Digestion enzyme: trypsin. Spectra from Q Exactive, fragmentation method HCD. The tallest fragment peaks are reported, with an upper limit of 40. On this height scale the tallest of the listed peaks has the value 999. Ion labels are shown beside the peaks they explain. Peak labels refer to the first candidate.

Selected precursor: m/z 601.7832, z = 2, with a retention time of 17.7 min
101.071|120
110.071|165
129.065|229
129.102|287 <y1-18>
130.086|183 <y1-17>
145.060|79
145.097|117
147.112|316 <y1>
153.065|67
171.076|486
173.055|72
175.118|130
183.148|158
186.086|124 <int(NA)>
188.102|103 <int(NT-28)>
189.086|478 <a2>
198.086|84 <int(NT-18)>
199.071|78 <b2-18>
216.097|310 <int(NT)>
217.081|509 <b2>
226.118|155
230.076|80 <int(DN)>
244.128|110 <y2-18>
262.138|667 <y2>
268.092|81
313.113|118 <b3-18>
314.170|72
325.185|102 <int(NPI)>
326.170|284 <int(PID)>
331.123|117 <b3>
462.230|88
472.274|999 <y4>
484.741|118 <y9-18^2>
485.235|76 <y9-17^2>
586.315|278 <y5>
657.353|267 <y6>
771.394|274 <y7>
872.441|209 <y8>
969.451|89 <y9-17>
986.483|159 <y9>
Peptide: TDNTNANPIDK
Confidence: firm
Runners-up: n/a
PTMs: none
Theoretical neutral mass: 1201.5575 Da
Mass error: -4.7 ppm
Explained intensity: 76%
Bonds covered: 8 of 10
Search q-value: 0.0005
Precursor neutral mass: 1201.552 Da
Stretches of unproven order: T1-D2, P8-I9